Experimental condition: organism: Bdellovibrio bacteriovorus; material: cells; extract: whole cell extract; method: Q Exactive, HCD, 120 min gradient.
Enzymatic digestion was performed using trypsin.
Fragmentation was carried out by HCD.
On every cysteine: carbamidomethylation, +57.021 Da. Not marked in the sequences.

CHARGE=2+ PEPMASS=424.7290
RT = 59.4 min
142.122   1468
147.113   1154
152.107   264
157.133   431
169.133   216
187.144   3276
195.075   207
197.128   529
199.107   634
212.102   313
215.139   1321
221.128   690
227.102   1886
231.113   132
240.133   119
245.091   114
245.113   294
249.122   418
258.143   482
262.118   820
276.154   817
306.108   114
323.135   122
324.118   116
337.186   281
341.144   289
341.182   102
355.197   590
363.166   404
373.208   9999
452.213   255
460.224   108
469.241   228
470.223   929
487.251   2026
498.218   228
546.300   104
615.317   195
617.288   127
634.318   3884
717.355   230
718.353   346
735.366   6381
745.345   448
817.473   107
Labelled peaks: y3 = 373.208; y6 = 735.366; y5 = 634.318; a2 = 187.144; y4 = 487.251; int(PE) = 227.102; b2 = 215.139; y1 = 147.113; y4-NH3 = 470.223; int(FN) = 262.118; y2 = 276.154; int(TF-CO) = 221.128; int(PE-CO) = 199.107; y3-H2O = 355.197; b2-H2O = 197.128; y2-H2O = 258.143; int(TF) = 249.122; int(TFN) = 363.166; int(NP) = 212.102; int(NPE) = 341.144; y6-H2O = 717.355; y4-H2O = 469.241; int(TF-H2O) = 231.113; y5-NH3 = 617.288; int(NPE-H2O) = 323.135
Interpretation: ITFNPEK
Posterior probability: 0.99
Mods: none | Monoisotopic mass: 847.4440 Da | Precursor mass error: -0.6 ppm | Backbone bonds with an ion: 6 of 6 | Taxon: Bdellovibrio bacteriovorus | Measured neutral mass: 847.443 Da | Stretches of unproven order: none